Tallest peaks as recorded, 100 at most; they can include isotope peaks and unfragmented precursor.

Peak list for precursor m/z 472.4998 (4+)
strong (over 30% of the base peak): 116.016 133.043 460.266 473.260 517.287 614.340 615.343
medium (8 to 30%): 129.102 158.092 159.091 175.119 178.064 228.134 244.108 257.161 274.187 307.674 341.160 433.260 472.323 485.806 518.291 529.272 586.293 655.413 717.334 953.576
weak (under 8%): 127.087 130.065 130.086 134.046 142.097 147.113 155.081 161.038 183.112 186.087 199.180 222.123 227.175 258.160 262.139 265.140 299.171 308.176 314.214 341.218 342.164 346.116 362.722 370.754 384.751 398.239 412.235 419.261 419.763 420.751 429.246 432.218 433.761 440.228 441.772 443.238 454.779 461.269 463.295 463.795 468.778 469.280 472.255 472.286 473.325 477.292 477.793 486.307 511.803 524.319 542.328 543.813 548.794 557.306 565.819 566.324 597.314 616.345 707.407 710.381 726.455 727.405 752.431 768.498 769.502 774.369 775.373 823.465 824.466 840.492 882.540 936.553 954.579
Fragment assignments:
m/z 175.119: y1
m/z 274.187: y2
m/z 460.266: y3
m/z 517.287: y4
m/z 614.340: y5
m/z 307.674: y5++
m/z 774.369: y6
m/z 429.246: b4
m/z 542.328: b5
m/z 655.413: b6
m/z 768.498: b7
m/z 384.751: b7++
m/z 882.540: b8
m/z 441.772: b8++
m/z 953.576: b9
m/z 477.292: b9++
m/z 557.306: b10++
m/z 158.092: y1-NH3
m/z 257.161: y2-NH3
m/z 443.238: y3-NH3
m/z 222.123: y3-NH3++
m/z 597.314: y5-NH3
m/z 524.319: b5-H2O
m/z 433.260: b8-NH3++
m/z 936.553: b9-NH3
m/z 468.778: b9-NH3++
m/z 548.794: b10-NH3++
m/z 127.087: PG-CO internal
m/z 155.081: PG internal
m/z 186.087: NA internal
m/z 199.180: IL-CO internal
m/z 227.175: IL internal
m/z 228.134: LN internal
m/z 244.108: GW internal
m/z 299.171: LNA internal
m/z 341.160: PGW internal
m/z 341.218: LLN internal
m/z 346.116: NAC[Carbamidomethyl] internal
m/z 440.228: PGWV internal
m/z 133.043: imm(C(cam))
m/z 159.091: imm(W)
m/z 134.046: imm(C(cam)) M+1
m/z 308.176: y5++ M+1
m/z 342.164: PGW internal M+1
m/z 433.761: b8-NH3++ M+1
m/z 461.269: y3 M+1
m/z 469.280: b9-NH3++ M+1
m/z 477.793: b9++ M+1
m/z 518.291: y4 M+1
m/z 615.343: y5 M+1
m/z 616.345: y5 M+2
m/z 769.502: b7 M+1
m/z 775.373: y6 M+1
m/z 954.579: b9 M+1
Interpretation: KGDKILLNAC[Carbamidomethyl]C[Carbamidomethyl]PGWVR
Confidence: firm, 99%
Other contenders: nothing close
Modifications: carbamidomethylation on C10 and carbamidomethylation on C11 | Error: +2.4 ppm | Matched intensity: 66% | Protein: Carbonyl reductase [NADPH] 1 (CBR1, P16152) | Taxon: Homo sapiens | Measured neutral mass: 1885.970 Da

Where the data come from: The origin of the sample is Homo sapiens. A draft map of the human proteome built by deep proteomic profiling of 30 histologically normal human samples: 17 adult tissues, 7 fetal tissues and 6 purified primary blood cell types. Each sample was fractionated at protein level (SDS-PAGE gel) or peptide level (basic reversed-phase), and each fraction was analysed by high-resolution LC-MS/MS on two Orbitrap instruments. Conditions of this sample: clinical group: histologically normal; time: adult; material: gallbladder; extract: basic reversed-phase peptide fractionation; method: basic reversed-phase fractionation, LTQ Orbitrap Elite; fraction: 17. Proteolysis was carried out with trypsin. Fragmented using HCD.